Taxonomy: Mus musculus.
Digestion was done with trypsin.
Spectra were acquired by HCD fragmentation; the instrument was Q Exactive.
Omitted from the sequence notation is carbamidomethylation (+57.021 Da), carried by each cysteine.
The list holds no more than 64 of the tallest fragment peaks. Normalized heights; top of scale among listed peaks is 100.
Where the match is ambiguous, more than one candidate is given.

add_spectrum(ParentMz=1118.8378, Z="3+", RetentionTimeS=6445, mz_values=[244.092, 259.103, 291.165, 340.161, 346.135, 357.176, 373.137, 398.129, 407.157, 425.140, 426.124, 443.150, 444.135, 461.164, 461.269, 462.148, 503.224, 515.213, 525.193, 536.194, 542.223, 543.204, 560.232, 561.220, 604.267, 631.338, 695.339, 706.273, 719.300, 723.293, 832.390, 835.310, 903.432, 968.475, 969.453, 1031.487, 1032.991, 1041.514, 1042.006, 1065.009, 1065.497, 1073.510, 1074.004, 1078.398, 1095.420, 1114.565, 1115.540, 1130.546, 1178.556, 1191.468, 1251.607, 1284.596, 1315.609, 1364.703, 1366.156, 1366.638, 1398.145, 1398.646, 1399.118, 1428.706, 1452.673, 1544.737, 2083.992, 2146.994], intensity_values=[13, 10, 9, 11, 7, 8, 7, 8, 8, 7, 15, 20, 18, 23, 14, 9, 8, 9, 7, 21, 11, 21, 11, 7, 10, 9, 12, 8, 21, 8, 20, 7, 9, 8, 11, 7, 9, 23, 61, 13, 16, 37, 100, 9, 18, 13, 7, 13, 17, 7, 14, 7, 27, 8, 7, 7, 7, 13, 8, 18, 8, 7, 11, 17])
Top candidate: SGNSDVYENEIPGGQYTN(+0.98)LHFQAHSM(+15.99)GLGSK (prob. 50%); SGNSDVYENEIPGGQ(+0.98)YTNLHFQAHSM(+15.99)GLGSK (prob. 40%)
Too few site-determining ions to place the modification firmly.
Precursor neutral mass: 3353.492 Da
Fragment assignments under the best match: 1074.004 = y20(2+); 1042.006 = y20-CH4SO(2+); 1315.609 = y12; 461.164 = b5; 543.204 = b6-NH3; 536.194 = internal-YENE; 832.390 = y8; 443.150 = b5-H2O; 1095.420 = b10; 444.135 = b5-NH3; 1428.706 = y13; 2146.994 = y20; 1178.556 = y11; 1065.497 = y20-NH3(2+); 461.269 = y5; 1130.546 = y21(2+); 1398.646 = y25(2+) iso1; 1065.009 = y20-H2O(2+); 1114.565 = y11-CH4SO; 244.092 = internal-EN; 695.339 = y7; 560.232 = b6; 340.161 = internal-PGGQ; 542.223 = b6-H2O; 604.267 = internal-PGGQYT; 259.103 = b3; 903.432 = y9; 291.165 = y3; 631.338 = y7-CH4SO; 1078.398 = b10-NH3; 1364.703 = y13-CH4SO; 357.176 = internal-NEI; 723.293 = b7; 503.224 = internal-PGGQY; 706.273 = b7-NH3; 407.157 = internal-YEN; 1031.487 = y10; 346.135 = b4; 835.310 = b8-NH3; 373.137 = internal-ENE; 1398.145 = y25(2+); 1191.468 = b11-NH3